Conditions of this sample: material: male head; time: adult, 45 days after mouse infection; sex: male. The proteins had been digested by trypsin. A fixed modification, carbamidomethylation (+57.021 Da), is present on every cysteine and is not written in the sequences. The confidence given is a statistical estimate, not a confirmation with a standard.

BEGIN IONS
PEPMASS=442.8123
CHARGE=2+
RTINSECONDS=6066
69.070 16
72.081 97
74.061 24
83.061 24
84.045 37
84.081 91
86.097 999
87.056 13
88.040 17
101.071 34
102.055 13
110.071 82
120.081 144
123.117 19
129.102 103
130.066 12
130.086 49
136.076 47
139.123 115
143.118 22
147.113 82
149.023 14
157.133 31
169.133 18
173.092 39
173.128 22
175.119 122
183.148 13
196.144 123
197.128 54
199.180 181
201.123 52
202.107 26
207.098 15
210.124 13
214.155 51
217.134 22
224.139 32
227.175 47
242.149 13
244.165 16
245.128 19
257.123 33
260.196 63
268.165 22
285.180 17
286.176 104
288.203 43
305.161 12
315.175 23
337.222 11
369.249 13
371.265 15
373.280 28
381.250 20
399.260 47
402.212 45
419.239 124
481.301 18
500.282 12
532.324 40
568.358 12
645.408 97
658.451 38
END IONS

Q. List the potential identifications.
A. LLTAIILK
ID confidence: confident
Other contenders: none close

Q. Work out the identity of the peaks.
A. 74.061 immonium T, 84.081 immonium K-NH3, 86.097 immonium L/I, 129.102 y(1)-H2O+, 130.086 y(1)-NH3+, 147.113 y(1)+, 173.092 internal TA, 199.180 a(2)+, 227.175 b(2)+, 260.196 y(2)+, 268.165 internal LTA-H2O, 286.176 internal LTA, 371.265 a(4)+, 373.280 y(3)+, 381.250 b(4)-H2O+, 399.260 b(4)+, 658.451 y(6)+

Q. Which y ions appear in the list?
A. y1, y2, y3 and y6.